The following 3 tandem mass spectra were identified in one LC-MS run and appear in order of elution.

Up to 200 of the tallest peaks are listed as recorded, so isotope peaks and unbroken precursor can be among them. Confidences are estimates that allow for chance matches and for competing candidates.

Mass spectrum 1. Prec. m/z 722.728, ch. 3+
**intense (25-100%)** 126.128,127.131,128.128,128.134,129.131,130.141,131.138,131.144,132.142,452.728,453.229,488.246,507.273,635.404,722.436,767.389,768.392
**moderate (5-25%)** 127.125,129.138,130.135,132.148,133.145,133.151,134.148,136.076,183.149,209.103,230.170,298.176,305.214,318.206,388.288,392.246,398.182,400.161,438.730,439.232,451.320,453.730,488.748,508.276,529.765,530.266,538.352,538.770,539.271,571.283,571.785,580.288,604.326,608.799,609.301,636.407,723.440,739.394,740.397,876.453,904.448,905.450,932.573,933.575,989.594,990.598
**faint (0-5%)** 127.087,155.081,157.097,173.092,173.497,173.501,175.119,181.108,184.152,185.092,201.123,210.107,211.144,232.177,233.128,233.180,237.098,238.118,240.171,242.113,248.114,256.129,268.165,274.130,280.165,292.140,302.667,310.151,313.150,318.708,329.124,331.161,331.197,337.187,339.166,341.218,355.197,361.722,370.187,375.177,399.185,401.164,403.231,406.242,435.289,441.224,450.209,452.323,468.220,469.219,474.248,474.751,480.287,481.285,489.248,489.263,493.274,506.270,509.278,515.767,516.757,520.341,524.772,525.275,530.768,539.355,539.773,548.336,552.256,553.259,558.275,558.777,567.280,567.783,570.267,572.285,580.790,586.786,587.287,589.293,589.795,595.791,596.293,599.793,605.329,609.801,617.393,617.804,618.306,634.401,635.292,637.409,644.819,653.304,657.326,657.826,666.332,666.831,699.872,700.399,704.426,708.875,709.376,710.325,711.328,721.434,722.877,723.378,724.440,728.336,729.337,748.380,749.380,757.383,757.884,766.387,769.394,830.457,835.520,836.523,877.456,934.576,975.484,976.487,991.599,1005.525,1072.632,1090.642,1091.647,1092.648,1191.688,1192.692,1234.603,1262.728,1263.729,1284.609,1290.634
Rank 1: [TMTpro]-SDPYHATTGPLSPSK[TMTpro]
Estimated probability: 0.99
Chemical formula: C84[13C]14H154N20[15N]4O30
Protein: Gap junction alpha-1 protein (Gja1, P08050)
Assignments: 507.273 = b2, 635.404 = y3, 767.389 = b4, 452.728 = b5^2, 128.128 = reporter ion, 131.138 = reporter ion, 128.134 = reporter ion, 768.392 = b4 13C, 130.141 = reporter ion, 132.142 = reporter ion, 488.246 = b6^2, 129.131 = reporter ion, 453.229 = b5^2 13C, 126.128 = reporter ion, 131.144 = reporter ion, 127.131 = reporter ion, 636.407 = y3 13C, 129.138 = reporter ion, 133.145 = reporter ion, 132.148 = reporter ion, 739.394 = a4, 451.320 = y1, 133.151 = reporter ion, 130.135 = reporter ion, 488.748 = b6^2 13C, 508.276 = b2 13C, 127.125 = reporter ion, 538.352 = y2, 134.148 = reporter ion, 209.103 = internal HA, 608.799 = b9-H2O^2, 932.573 = y6, 989.594 = y7, 538.770 = b7^2, 904.448 = b5, 529.765 = b7-H2O^2, 604.326 = b3, 398.182 = internal PYH, 305.214 = intact tag, 183.149 = internal PL-CO, 609.301 = b9-H2O^2 13C, 530.266 = b7-H2O^2 13C, 740.397 = a4 13C, 318.206 = y3^2, 933.575 = y6 13C, 392.246 = b1, 990.598 = y7 13C, 876.453 = a5, 580.288 = b8-H2O^2, 453.730 = b5^2 13C2, 136.076 = immonium Y, 905.450 = b5 13C, 539.271 = b7^2 13C, 298.176 = internal PLS, 835.520 = y5, 469.219 = internal PYHA, 769.394 = b4 13C2, 181.108 = internal HA-CO, 617.804 = b9^2, 539.355 = y2 13C, 580.790 = b8-H2O^2 13C, 704.426 = y4-H2O, 1090.642 = y8, 618.306 = b9^2 13C, 211.144 = internal PL, 1191.688 = y9, 452.323 = y1 13C, 155.081 = internal GP, 292.140 = internal HAT-H2O, 975.484 = b6, 766.387 = b12^2, 256.129 = internal TGP, 185.092 = internal SP, 355.197 = internal GPLS, 637.409 = y3 13C2, 657.826 = b10-H2O^2 13C, 399.185 = internal PYH 13C, 605.329 = b3 13C, 1192.692 = y9 13C, 361.722 = y4^2, 280.165 = internal PLS-H2O, 877.456 = a5 13C, 749.380 = b4-H2O, 157.097 = internal SP-CO, 127.087 = internal GP-CO, 836.523 = y5 13C, 617.393 = y3-H2O, 976.487 = b6 13C, 570.267 = internal PYHAT, 1091.647 = y8 13C, 657.326 = b10-H2O^2, 310.151 = internal HAT, 238.118 = internal TGP-H2O, 489.248 = b6^2 13C2, 489.263 = b2-H2O, 666.332 = b10^2, 509.278 = b2 13C2, 757.383 = b12-H2O^2, 666.831 = b10^2 13C, 609.801 = b9-H2O^2 13C2, 589.795 = b8^2 13C, 589.293 = b8^2, 520.341 = y2-H2O, 318.708 = y3^2 13C, 1262.728 = y10, 757.884 = b12-H2O^2 13C, 1263.729 = y10 13C, 934.576 = y6 13C2, 331.161 = internal ATTG, 210.107 = internal HA 13C, 991.599 = y7 13C2, 539.773 = b7^2 13C2, 201.123 = internal LS, 1072.632 = y8-H2O, 184.152 = internal PL-CO 13C, 830.457 = y13^2, 173.092 = internal AT, 1092.648 = y8 13C2, 700.399 = y11^2, 1234.603 = b9, 530.768 = b7-H2O^2 13C2, 268.165 = internal GPL

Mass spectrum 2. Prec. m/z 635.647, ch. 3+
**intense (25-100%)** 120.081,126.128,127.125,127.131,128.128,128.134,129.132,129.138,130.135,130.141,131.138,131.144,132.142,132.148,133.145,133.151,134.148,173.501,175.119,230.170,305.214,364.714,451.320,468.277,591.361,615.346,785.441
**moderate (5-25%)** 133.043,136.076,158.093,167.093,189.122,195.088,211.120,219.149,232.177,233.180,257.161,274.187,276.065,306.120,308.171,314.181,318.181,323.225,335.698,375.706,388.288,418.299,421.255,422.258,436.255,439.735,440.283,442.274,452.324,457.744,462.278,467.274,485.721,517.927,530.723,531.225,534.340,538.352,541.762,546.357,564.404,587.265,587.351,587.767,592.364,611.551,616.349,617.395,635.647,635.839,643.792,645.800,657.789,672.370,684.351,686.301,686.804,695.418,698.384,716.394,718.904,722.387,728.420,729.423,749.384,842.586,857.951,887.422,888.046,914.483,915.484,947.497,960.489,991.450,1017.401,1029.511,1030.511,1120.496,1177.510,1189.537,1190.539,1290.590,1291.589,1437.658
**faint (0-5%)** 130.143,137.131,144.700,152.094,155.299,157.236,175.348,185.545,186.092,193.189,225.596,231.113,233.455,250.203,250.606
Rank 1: [TMTpro]-YFTC[Carbamidomethyl]DEGHGIFVR
Estimated probability: 0.99
Chemical formula: C80[13C]7H126N20[15N]2O24S
Assignments: 591.361 = y5, 129.138 = reporter ion, 468.277 = b1, 130.141 = reporter ion, 128.128 = reporter ion, 126.128 = reporter ion, 127.131 = reporter ion, 131.144 = reporter ion, 129.132 = reporter ion, 130.135 = reporter ion, 128.134 = reporter ion, 132.148 = reporter ion, 132.142 = reporter ion, 133.145 = reporter ion, 133.151 = reporter ion, 175.119 = y1, 127.125 = reporter ion, 134.148 = reporter ion, 120.081 = immonium F, 131.138 = reporter ion, 615.346 = b2, 364.714 = y6^2, 785.441 = y7, 305.214 = intact tag, 1029.511 = y9, 914.483 = y8, 728.420 = y6, 136.076 = immonium Y, 421.255 = y3, 991.450 = b5, 195.088 = internal GH, 440.283 = a1, 133.043 = immonium C(cam), 716.394 = b3, 587.351 = a2, 686.301 = b9^2, 698.384 = b3-H2O, 592.364 = y5 13C, 1290.590 = y11, 1177.510 = b7, 1189.537 = y10, 167.093 = internal GH-CO, 534.340 = y4, 276.065 = internal C[Carbamidomethyl]D, 1437.658 = y12, 318.181 = internal GIF, 274.187 = y2, 686.804 = b9^2 13C, 158.093 = y1-NH3, 616.349 = b2 13C, 257.161 = y2-NH3, 635.647 = prec^3, 1120.496 = b6, 1291.589 = y11 13C, 729.423 = y6 13C, 657.789 = b8^2, 645.800 = y11^2, 1030.511 = y9 13C, 915.484 = y8 13C, 457.744 = y8^2, 1190.539 = y10 13C, 422.258 = y3 13C, 308.171 = internal HGI, 130.143 = reporter ion

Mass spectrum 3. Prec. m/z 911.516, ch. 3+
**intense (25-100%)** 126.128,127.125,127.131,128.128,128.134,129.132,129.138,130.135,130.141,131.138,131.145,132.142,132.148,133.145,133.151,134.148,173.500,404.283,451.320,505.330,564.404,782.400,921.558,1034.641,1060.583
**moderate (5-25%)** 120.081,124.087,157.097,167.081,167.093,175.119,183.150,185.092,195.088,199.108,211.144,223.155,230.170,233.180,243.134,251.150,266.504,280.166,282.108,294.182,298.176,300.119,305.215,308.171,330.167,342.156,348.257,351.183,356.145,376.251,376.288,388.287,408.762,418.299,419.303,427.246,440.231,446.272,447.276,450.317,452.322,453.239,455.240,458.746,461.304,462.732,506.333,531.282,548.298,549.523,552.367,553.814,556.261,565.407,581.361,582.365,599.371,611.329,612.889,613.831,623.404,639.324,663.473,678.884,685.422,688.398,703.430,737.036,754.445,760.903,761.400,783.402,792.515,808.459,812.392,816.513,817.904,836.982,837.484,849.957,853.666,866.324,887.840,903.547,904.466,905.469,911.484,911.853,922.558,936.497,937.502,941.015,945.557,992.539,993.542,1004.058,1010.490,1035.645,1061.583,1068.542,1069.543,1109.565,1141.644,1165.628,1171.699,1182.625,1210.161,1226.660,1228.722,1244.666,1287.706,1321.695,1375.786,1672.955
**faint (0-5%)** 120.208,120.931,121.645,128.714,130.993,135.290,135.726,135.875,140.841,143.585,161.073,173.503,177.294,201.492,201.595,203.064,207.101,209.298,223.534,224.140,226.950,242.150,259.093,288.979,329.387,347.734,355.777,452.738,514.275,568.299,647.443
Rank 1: [TMTpro]-VTPTIEDPSIFGHIEEVLK[TMTpro]
Estimated probability: 0.99
Chemical formula: C113[13C]14H204N24[15N]4O37
Protein: Acyl-CoA synthetase short-chain family member 3, mitochondrial (Acss3, A0A0G2K047)
Assignments: 451.320 = y1, 127.131 = reporter ion, 1060.583 = b7, 130.141 = reporter ion, 132.142 = reporter ion, 132.148 = reporter ion, 131.145 = reporter ion, 128.134 = reporter ion, 404.283 = b1, 131.138 = reporter ion, 133.151 = reporter ion, 505.330 = b2, 134.148 = reporter ion, 133.145 = reporter ion, 128.128 = reporter ion, 126.128 = reporter ion, 129.132 = reporter ion, 129.138 = reporter ion, 130.135 = reporter ion, 127.125 = reporter ion, 921.558 = y5, 564.404 = y2, 1034.641 = y6, 305.215 = intact tag, 703.430 = b4, 792.515 = y4, 376.288 = a1, 1061.583 = b7 13C, 556.261 = internal PTIED, 945.557 = b6, 837.484 = y12^2 13C, 280.166 = internal PSI-H2O, 195.088 = internal GH, 663.473 = y3, 816.513 = b5, 836.982 = y12^2, 455.240 = internal IFGH, 342.156 = internal FGH, 120.081 = immonium F, 185.092 = internal PS, 251.150 = internal HI, 1035.645 = y6 13C, 922.558 = y5 13C, 639.324 = internal PSIFGH, 308.171 = internal GHI, 223.155 = internal HI-CO, 157.097 = internal PS-CO, 903.547 = y5-H2O, 243.134 = internal IE, 199.108 = internal TP, 1672.955 = y12, 1375.786 = y9, 849.957 = b13^2, 167.093 = internal GH-CO, 167.081 = internal PS-H2O, 688.398 = y9^2, 1226.660 = b9-H2O, 1228.722 = y8, 506.333 = b2 13C, 452.322 = y1 13C, 1244.666 = b9, 298.176 = internal PSI, 1171.699 = y7, 282.108 = internal DPS-H2O, 685.422 = b4-H2O, 565.407 = y2 13C, 300.119 = internal DPS, 259.093 = internal EE

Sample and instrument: Sample organism: Rattus norvegicus. Recorded for this sample: material: whole brain. Digest: trypsin. Spectra were recorded on Orbitrap Fusion using HCD fragmentation.